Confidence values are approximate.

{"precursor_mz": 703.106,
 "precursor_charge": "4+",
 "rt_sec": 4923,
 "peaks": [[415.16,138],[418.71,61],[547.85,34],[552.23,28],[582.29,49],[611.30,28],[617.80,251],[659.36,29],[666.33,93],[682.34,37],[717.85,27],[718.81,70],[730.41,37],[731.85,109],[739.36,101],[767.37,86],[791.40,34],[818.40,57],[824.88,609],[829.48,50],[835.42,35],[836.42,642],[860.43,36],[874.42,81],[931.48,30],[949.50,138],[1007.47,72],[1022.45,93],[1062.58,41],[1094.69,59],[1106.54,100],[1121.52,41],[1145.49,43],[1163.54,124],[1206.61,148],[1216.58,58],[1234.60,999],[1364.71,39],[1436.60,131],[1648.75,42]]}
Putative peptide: IVYQGHHGDVGAPMADVILPGAAYTEK [99%]
Formula: C126H193N33O38S
Calculated monoisotopic mass: 2808.3905 Da
Explained intensity: 81%
Cleavages seen: 15 of 26
Protein: NADH-ubiquinone oxidoreductase 75 kDa subunit, mitochondrial (Ndufs1, Q91VD9)
Residues: 566-592
Species: Mus musculus
Order not shown by the fragments: I1-H7, G8-D9, A23-K27
Peak annotations:
b12 1234.60
y8 836.42
b16^2 824.88
b12^2 617.80
a12 1206.61
y9 949.50
internal PMAD 415.16
b14^2 731.85
y7 739.36
b10 1106.54
b13^2 666.33
b15^2 767.37
b17^2 874.42
b9 1007.47
y8^2 418.71
b12-H2O 1216.58
b7-NH3 818.40
b11^2 582.29
b16 1648.75
y10 1062.58
y6 682.34
b7 835.42
y5 611.30

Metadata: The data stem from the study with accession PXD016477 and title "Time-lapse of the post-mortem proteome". The sample was prepared from Mus musculus. Dentaries cleaned, crushed, HCl-demineralised; pellet resuspended in ammonium bicarbonate/DTT/urea, trypsin digested; nano-LC C18 120 min gradient on Q Exactive, DDA top-10, label-free spectral counting. The sample was digested using trypsin. For these measurements the instrument was Q Exactive.